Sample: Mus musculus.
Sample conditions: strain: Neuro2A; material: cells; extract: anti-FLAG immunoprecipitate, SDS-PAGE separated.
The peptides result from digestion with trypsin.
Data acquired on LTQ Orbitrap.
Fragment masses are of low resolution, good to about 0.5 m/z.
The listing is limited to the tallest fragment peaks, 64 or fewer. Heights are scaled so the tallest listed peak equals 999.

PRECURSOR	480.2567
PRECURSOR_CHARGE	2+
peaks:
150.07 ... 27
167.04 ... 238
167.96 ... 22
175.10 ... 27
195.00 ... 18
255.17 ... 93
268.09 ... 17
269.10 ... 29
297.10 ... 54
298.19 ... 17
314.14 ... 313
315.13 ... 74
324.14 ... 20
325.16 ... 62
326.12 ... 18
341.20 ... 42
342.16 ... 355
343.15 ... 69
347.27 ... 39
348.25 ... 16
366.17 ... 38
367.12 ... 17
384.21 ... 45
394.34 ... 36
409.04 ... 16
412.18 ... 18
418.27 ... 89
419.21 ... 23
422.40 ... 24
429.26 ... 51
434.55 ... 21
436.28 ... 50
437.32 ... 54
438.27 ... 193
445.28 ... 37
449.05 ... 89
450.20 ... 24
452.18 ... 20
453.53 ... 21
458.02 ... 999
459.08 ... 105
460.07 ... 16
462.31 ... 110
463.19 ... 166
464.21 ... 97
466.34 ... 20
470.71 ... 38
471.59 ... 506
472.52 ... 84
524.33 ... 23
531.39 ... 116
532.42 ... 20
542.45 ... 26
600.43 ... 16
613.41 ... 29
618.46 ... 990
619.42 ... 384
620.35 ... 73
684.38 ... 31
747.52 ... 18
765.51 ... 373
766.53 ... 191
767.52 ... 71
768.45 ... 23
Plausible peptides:
  H(+57.02)FSLAATR (toss-up)
  (+57.02)-HFSLAATR (long shot)
The peaks do not settle the modification site.
Peak labels for the first candidate: a1 167.04, y1 175.10, a2 314.14, b2 342.16, y3 347.27, y4 418.27, y4 isotope 419.21, b3 429.26, precursor-H2O^2+ 471.59, b4-H2O 524.33, y5 531.39, y5 isotope 532.42, b4 542.45, b5 613.41, y6 618.46, y6 isotope 619.42, b6 684.38, y7 765.51, y7 isotope 766.53